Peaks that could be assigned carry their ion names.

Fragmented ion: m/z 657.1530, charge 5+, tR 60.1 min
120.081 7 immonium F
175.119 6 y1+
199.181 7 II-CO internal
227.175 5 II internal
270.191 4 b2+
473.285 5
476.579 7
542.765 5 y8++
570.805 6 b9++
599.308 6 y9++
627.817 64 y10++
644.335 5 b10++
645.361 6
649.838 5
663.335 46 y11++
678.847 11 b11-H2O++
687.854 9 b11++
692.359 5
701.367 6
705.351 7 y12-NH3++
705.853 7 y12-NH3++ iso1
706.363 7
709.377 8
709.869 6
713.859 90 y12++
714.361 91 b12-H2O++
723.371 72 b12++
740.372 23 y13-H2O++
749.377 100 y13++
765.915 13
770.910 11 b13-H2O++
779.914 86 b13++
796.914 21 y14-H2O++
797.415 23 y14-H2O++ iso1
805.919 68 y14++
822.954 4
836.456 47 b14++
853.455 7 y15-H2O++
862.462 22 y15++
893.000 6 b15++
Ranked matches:
  LRKLDEQQEFSAIILATAGLQRMGWHNR (confident)
Elemental formula: C144H233N45O41S
Error: +1.1 ppm
Cleavages seen: 14 of 27

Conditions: The sample analysed here came from Homo sapiens. Peptides were generated by digestion with trypsin. Fragmentation mode: HCD.